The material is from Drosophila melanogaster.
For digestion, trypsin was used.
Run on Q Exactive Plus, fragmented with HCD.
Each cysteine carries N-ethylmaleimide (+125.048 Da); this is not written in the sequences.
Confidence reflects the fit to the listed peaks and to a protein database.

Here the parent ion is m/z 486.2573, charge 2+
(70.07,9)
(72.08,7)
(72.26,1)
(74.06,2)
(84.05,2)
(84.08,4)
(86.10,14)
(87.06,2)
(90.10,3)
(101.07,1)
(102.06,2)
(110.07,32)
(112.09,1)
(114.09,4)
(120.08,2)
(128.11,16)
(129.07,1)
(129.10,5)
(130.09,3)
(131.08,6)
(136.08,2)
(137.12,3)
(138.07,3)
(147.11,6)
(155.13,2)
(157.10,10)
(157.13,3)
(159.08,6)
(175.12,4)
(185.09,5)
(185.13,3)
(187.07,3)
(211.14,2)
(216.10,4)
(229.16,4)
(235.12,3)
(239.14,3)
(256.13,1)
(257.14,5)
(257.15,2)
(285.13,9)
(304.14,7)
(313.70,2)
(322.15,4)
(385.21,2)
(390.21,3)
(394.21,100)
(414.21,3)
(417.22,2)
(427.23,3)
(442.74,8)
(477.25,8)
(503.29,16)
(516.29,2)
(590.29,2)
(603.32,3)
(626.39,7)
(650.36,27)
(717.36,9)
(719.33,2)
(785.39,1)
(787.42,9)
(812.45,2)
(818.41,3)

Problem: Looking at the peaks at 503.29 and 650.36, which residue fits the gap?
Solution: gap=147.07; residue=phenylalanine (F); residue mass=147.07

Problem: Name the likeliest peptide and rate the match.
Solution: SPHFINTR
Confidence: very high

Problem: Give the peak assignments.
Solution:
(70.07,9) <immonium P>
(72.08,7) <none>
(72.26,1) <none>
(74.06,2) <immonium T>
(84.05,2) <none>
(84.08,4) <none>
(86.10,14) <immonium L/I>
(87.06,2) <immonium N>
(90.10,3) <none>
(101.07,1) <none>
(102.06,2) <none>
(110.07,32) <immonium H>
(112.09,1) <immonium R-NH3>
(114.09,4) <none>
(120.08,2) <immonium F>
(128.11,16) <none>
(129.07,1) <none>
(129.10,5) <none>
(130.09,3) <none>
(131.08,6) <none>
(136.08,2) <none>
(137.12,3) <none>
(138.07,3) <none>
(147.11,6) <none>
(155.13,2) <none>
(157.10,10) <a2>
(157.13,3) <none>
(159.08,6) <none>
(175.12,4) <y1>
(185.09,5) <b2>
(185.13,3) <none>
(187.07,3) <none>
(211.14,2) <none>
(216.10,4) <NT internal>
(229.16,4) <none>
(235.12,3) <PH internal>
(239.14,3) <none>
(256.13,1) <none>
(257.14,5) <HF-CO internal>
(257.15,2) <none>
(285.13,9) <HF internal>
(304.14,7) <b3-H2O>
(313.70,2) <none>
(322.15,4) <b3>
(385.21,2) <y6-H2O^2+>
(390.21,3) <y3>
(394.21,100) <y6^2+>
(414.21,3) <none>
(417.22,2) <none>
(427.23,3) <none>
(442.74,8) <y7^2+>
(477.25,8) <precursor-H2O^2+>
(503.29,16) <y4>
(516.29,2) <none>
(590.29,2) <none>
(603.32,3) <none>
(626.39,7) <none>
(650.36,27) <y5>
(717.36,9) <none>
(719.33,2) <none>
(785.39,1) <none>
(787.42,9) <y6>
(812.45,2) <none>
(818.41,3) <none>

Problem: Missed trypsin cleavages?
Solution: None.

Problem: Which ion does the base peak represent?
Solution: The signal at m/z 394.21 is annotated y6^2+: the last 6 residues (HFINTR), charge 2+.

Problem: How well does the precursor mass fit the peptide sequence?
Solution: Theoretical m/z 486.2565; mass error +1.6 ppm.

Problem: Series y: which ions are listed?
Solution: y1, y3, y4, y5, y6 and y7.